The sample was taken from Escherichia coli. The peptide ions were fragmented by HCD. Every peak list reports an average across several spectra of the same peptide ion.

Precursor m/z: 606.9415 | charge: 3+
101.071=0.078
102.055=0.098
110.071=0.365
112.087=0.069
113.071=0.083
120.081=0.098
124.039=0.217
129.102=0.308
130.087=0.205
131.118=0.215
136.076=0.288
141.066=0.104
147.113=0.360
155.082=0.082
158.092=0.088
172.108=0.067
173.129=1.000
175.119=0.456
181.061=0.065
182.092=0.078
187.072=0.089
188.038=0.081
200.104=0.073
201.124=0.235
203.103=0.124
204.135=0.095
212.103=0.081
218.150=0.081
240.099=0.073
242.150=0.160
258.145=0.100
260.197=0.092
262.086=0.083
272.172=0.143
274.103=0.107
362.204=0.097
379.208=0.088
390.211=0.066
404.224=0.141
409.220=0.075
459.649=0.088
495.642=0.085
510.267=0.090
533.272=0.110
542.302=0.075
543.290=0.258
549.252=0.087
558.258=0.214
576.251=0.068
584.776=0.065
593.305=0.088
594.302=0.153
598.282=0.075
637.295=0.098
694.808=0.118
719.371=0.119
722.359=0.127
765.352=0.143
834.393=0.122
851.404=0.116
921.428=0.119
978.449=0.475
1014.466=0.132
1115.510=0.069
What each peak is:
y1 +R 175.119
y4 +SAA 404.224
y5 +E 533.272
y7 +SV 719.371
y8 +D 834.393
y9 +S 921.428
y10 +G 978.449
y11 +H 1115.510
y11 2+ 558.258
y13 2+ +GT 637.295
y14 2+ +N[Deamidated] 694.808
b2 +SL 201.124
y1-NH3 158.092
y11-H2O 2+ 549.252
a2 173.129
int. N[Deamidated]GT 274.103
Imm-E 102.055
Imm-H 110.071
Imm-R-NH3 112.087
Candidate peptides:
* SLTEN[Deamidated]GTHGSDSVESAAR (very high)
Theoretical neutral mass: 1817.8028 Da
Matched intensity: 43%